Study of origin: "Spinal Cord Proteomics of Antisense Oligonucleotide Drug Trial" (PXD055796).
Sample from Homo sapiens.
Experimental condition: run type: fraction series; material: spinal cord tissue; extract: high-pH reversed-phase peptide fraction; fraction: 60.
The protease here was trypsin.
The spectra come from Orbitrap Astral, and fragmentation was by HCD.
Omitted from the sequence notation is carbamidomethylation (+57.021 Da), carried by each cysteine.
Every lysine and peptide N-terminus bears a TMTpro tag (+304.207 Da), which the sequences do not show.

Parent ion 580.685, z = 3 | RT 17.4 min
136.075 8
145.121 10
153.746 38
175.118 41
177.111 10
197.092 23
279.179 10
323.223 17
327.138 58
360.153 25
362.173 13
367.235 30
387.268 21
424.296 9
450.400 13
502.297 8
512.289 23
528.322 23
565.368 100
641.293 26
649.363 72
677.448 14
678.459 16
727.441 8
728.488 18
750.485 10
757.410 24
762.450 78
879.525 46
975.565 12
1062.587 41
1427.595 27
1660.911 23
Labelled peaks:
175.118	y1
362.173	int FDV
387.268	y3
502.297	y4
565.368	b2
649.363	y5
678.459	b3
762.450	y6
879.525	b5
975.565	y8
1062.587	y9
What it could be:
- FLLSNVLFDVLR (99%)
Chemical formula: C77[13C]7H135N17[15N]2O20 | Calculated monoisotopic mass: 1739.0306 Da | Share of listed intensity explained: 50% | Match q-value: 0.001 | Source protein: E3 ubiquitin-protein ligase RNF123 (RNF123, Q5XPI4) | Protein positions: 420-431 | Species: Homo sapiens | Measured neutral mass: 1739.033 Da